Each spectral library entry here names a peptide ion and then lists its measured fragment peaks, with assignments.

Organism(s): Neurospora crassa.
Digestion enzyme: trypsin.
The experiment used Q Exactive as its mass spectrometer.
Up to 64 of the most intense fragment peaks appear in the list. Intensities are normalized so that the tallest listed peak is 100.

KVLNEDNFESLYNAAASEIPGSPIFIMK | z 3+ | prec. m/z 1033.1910
120.08 / 14.3 = immonium F
129.10 / 30.8 = y1-H2O
130.09 / 4.2 = y1-NH3
136.08 / 36.2 = immonium Y
147.11 / 9.6 = y1
155.08 / 5.2 = PG internal
183.15 / 8.8
184.07 / 4.4
186.09 / 11.1 = NA internal
199.07 / 5.2 = ES-H2O internal
201.12 / 3.9 = SL internal
211.15 / 10.8 = b2-NH3
217.08 / 7.4 = ES internal
224.10 / 3.8 = PGS-H2O internal
233.16 / 3.7 = IF-CO internal
242.11 / 13.1 = PGS internal
257.12 / 8.4 = NAA internal
261.16 / 4.3 = IF internal
270.11 / 8.0
278.12 / 17.0 = YN internal
278.15 / 15.8 = y2
328.16 / 6.0 = NAAA internal
339.17 / 4.0 = PGSP internal
341.15 / 4.5
341.26 / 4.8 = b3
349.15 / 11.6 = YNA internal
358.21 / 21.0 = PIF internal
391.24 / 6.7 = y3
424.26 / 5.9
443.30 / 5.3
452.25 / 14.1 = PGSPI internal
471.30 / 12.7 = PIFI internal
495.28 / 5.3 = y9^2
538.31 / 19.5 = y4
549.27 / 5.0
571.34 / 5.5
579.78 / 5.6 = b10-H2O^2
581.31 / 9.5
588.78 / 4.4 = b10^2
599.32 / 22.9 = PGSPIF internal
636.32 / 5.4 = b11-H2O^2
684.41 / 7.0
694.40 / 5.6
699.37 / 4.2 = b6
712.41 / 18.5
748.45 / 22.4 = y6
810.89 / 6.8 = b14-NH3^2
813.42 / 5.1 = b7
819.40 / 27.5 = b14^2
835.48 / 6.0 = y7
843.45 / 6.9
892.50 / 8.2 = y8
960.48 / 4.5 = b8
971.55 / 5.3 = y9-H2O
989.55 / 100.0 = y9
1089.53 / 9.8 = b9
1102.64 / 13.9 = y10
1158.55 / 7.9 = b10-H2O
1176.56 / 9.6 = b10
1177.57 / 5.0
1271.62 / 4.6 = b11-H2O
1289.64 / 13.1 = b11
1318.71 / 7.5 = y12
1452.70 / 3.9 = b12
Est. probability: 0.99

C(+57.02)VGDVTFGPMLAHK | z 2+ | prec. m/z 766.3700
101.07 / 3.8
110.07 / 18.3 = immonium H
115.09 / 1.7
120.08 / 7.2 = immonium F
129.10 / 15.0 = y1-H2O
130.09 / 4.6 = y1-NH3
131.12 / 1.7
133.04 / 14.6 = a1
136.08 / 6.2
141.10 / 10.7
147.11 / 5.4 = y1
156.08 / 5.2
161.04 / 3.5
169.10 / 10.4
173.13 / 2.1 = VT-CO internal
175.12 / 8.0
185.16 / 2.0
187.09 / 8.0
187.15 / 2.1
201.12 / 3.8 = VT internal
209.10 / 7.4 = AH internal
215.09 / 13.4
215.14 / 4.6
225.12 / 1.7
226.12 / 2.1
232.11 / 100.0 = a2
242.15 / 7.0
260.11 / 21.6 = b2
266.16 / 10.2 = y2-H2O
272.12 / 5.4 = VGD internal
284.17 / 16.3 = y2
317.13 / 10.8 = b3
322.19 / 2.1 = LAH internal
341.15 / 2.1
342.19 / 2.0 = PML internal
355.17 / 1.8
355.21 / 8.4 = y3
401.22 / 1.9
414.14 / 5.0 = b4-H2O
415.13 / 1.7
432.16 / 19.0 = b4
468.29 / 5.9 = y4
503.23 / 3.1
503.29 / 3.6
579.31 / 1.9
607.30 / 5.0
618.32 / 1.8
625.31 / 1.8
696.39 / 7.2 = y6
700.34 / 1.8
715.37 / 1.6
753.41 / 14.8 = y7
754.40 / 7.9
834.43 / 4.0
886.46 / 4.4
900.48 / 10.4 = y8
901.47 / 3.7
983.51 / 1.7 = y9-H2O
1001.53 / 13.7 = y9
1002.51 / 5.3
1100.58 / 3.6 = y10
1216.61 / 1.6
1254.63 / 1.7 = y12-H2O
1272.64 / 8.1 = y12
Est. probability: 0.99

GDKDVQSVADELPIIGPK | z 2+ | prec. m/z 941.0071
101.07 / 7.6 = immonium Q
110.07 / 24.0
120.08 / 53.0
129.10 / 100.0 = y1-H2O
130.09 / 12.3 = y1-NH3
136.08 / 41.6
142.12 / 6.9
147.11 / 24.2 = y1
155.08 / 8.9 = GP internal
159.09 / 19.3
169.13 / 11.1
175.12 / 10.1
183.15 / 15.5 = LP-CO internal
186.12 / 7.0
187.07 / 8.5 = AD internal
187.11 / 9.9 = SV internal
187.15 / 34.2
197.13 / 16.2
199.11 / 7.6
201.12 / 7.7
211.15 / 16.1 = LP internal
215.14 / 24.1
217.14 / 11.1
226.12 / 20.1
226.15 / 8.4 = y2-H2O
228.14 / 6.9 = VQ internal
239.12 / 11.7
244.13 / 11.1 = DK internal
244.17 / 32.5 = y2
260.20 / 7.3
283.14 / 23.3 = b3-H2O
290.16 / 8.0
301.15 / 13.9 = b3
301.19 / 85.0 = y3
343.20 / 8.1 = KDV internal
350.14 / 14.0
398.17 / 30.1 = b4-H2O
414.27 / 42.5 = y4
416.18 / 66.3 = b4
429.20 / 9.2 = ADEL internal
484.20 / 13.3
487.26 / 19.6 = a5
497.24 / 8.2 = b5-H2O
515.25 / 34.9 = b5
527.21 / 8.4
597.29 / 7.4
598.28 / 6.8
615.30 / 6.8
624.41 / 85.3 = y6
643.31 / 15.6 = b6
704.38 / 9.0
737.49 / 14.2 = y7
851.45 / 9.6
853.53 / 11.1
866.54 / 13.3 = y8
922.49 / 12.0
981.57 / 15.0 = y9
1052.60 / 44.0 = y10
1151.68 / 15.3 = y11
1238.70 / 24.1 = y12
1239.72 / 13.2
1349.75 / 12.0
1350.71 / 7.4
1366.76 / 11.3 = y13
Est. probability: 0.99

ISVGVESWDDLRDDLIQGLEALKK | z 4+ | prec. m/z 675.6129
101.07 / 11.7 = immonium Q
102.06 / 10.0 = immonium E
104.05 / 5.8
110.07 / 8.9
120.08 / 43.9
129.10 / 100.0 = y1-H2O
130.09 / 7.9 = y1-NH3
136.08 / 10.6
143.12 / 10.0
147.11 / 16.9 = y1
157.10 / 26.1
159.09 / 12.4 = immonium W
159.11 / 35.0
171.11 / 9.5
173.13 / 34.5 = a2
175.12 / 8.4
183.11 / 11.7 = b2-H2O
184.07 / 29.0
185.16 / 5.7
187.11 / 10.0
199.18 / 11.2
201.12 / 39.1 = b2
211.15 / 5.6
227.18 / 5.5
229.12 / 7.3
233.17 / 14.6
242.19 / 8.8
244.13 / 17.0 = SVG internal
256.17 / 6.0 = VGV internal
261.16 / 8.5
275.21 / 16.0 = y2
282.18 / 10.1 = b3-H2O
286.14 / 6.9 = GVE internal
300.16 / 5.5 = GLE internal
315.20 / 10.3
343.20 / 5.5 = SVGV internal
371.19 / 8.7 = GLEA internal
434.77 / 6.8 = y8-H2O^2
435.26 / 9.6 = y8-NH3^2
459.33 / 9.4 = y4
482.23 / 5.9
500.25 / 7.0 = DDLR internal
588.37 / 10.1 = y5
747.40 / 5.8
758.48 / 24.2 = y7
764.42 / 8.3
806.48 / 12.8 = y14^2
863.98 / 7.2 = y15^2
869.52 / 15.2 = y8-NH3
870.50 / 5.5
884.46 / 12.5
886.54 / 13.8 = y8
921.50 / 9.9 = y16^2
983.52 / 6.4
1003.41 / 6.5
1014.55 / 9.9 = y17^2
1015.03 / 6.3
1058.06 / 16.1 = y18^2
1122.58 / 9.8 = y19^2
1132.44 / 5.9
1200.64 / 8.2 = y21^2
1201.12 / 5.5
1245.53 / 6.9
1288.53 / 5.8
Est. probability: 0.99